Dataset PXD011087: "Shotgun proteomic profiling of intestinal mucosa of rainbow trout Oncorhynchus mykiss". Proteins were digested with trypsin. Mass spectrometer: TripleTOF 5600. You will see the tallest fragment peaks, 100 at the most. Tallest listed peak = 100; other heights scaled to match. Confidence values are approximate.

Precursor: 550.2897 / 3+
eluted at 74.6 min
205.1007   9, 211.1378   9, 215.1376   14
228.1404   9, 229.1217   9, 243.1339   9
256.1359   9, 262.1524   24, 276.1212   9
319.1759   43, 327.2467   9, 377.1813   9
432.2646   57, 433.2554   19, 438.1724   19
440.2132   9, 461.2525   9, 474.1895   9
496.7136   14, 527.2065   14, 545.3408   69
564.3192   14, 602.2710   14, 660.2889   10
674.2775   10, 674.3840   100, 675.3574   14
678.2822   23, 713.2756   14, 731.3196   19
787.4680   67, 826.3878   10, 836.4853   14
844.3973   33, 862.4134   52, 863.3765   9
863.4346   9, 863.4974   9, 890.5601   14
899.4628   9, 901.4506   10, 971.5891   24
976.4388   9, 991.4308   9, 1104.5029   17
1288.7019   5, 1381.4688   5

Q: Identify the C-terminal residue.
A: Residue: arginine (R).

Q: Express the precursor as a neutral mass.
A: Multiplying (m/z − 1.00728) by 3 gives a neutral mass of 1647.847 Da.

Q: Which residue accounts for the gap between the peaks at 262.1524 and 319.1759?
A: The match is glycine (G): gap 57.0235, residue mass 57.0215.

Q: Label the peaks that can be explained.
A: y2 +SR = 262.1524, y3 +G = 319.1759, y4 +L = 432.2646, y5 +I = 545.3408, y6 +E = 674.3840, y7 +I = 787.4680, y9 +AI = 971.5891, b2 +GF = 205.1007, b7 = 678.2822, b11 = 1104.5029, b9-H2O = 844.3973, internal-IE-CO = 215.1376, internal-IE = 243.1339

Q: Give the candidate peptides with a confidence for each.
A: GFGTDEAAIIEILGSR - 0.99

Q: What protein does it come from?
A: Annexin (LOC110499472, A0A8K9ULM1), residues 243 to 258.

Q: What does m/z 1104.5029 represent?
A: m/z 1104.5029, ion b11, the first 11 residues (GFGTDEAAIIE), charge 1+.

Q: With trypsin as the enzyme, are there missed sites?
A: There are none.

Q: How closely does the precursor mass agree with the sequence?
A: By calculation the m/z is 550.2895, which means an error of +0.3 ppm.